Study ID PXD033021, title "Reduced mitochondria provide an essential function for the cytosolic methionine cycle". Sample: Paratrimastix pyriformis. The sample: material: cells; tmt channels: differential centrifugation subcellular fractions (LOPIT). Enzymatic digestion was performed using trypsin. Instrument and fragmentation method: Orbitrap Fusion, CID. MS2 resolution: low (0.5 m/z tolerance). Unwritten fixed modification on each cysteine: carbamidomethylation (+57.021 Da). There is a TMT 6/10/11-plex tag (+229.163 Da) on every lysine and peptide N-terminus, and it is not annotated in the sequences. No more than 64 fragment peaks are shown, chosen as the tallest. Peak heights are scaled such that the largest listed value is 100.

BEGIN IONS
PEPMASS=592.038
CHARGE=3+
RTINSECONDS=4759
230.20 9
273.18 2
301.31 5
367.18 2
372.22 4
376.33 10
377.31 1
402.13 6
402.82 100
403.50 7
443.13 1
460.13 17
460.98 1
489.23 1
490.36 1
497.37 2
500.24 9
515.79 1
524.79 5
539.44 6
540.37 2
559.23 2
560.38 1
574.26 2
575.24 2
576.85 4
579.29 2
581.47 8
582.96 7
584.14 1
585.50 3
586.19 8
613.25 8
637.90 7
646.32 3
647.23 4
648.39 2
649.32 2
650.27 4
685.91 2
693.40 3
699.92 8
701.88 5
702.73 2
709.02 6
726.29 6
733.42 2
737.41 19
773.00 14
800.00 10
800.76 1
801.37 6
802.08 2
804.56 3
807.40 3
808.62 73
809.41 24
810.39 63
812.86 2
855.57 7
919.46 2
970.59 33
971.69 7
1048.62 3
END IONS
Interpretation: AAQIIEDAKK
Match confidence: 0.99
Next best: nothing close
Mods: only the fixed ones | Elemental formula: C71[13C]12H143N16[15N]3O22 | Monoisotopic mass: 1773.0969 Da | Intensity explained: 49% | Bonds covered: 9 of 9 | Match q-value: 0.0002 | From protein: V-type proton ATPase subunit G (PAPYR_2501, A0ABQ8URV0) | Residues: 27-36 | Species: Paratrimastix pyriformis | Measured neutral mass: 1773.092 Da
Fragment matches: 273.18 (a1) | 301.31 (b1) | 372.22 (b2) | 376.33 (y1) | 377.31 (y1 isotope) | 402.82 (y3 2+) | 460.13 (y4 2+) | 500.24 (b3) | 524.79 (y5 2+) | 581.47 (y6 2+) | 586.19 (p-H2O 3+) | 613.25 (b4) | 637.90 (y7 2+) | 699.92 (b9 2+) | 701.88 (y8 2+) | 726.29 (b5) | 733.42 (y2) | 737.41 (y9 2+) | 804.56 (y3) | 855.57 (b6) | 970.59 (b7) | 971.69 (b7 isotope) | 1048.62 (y5)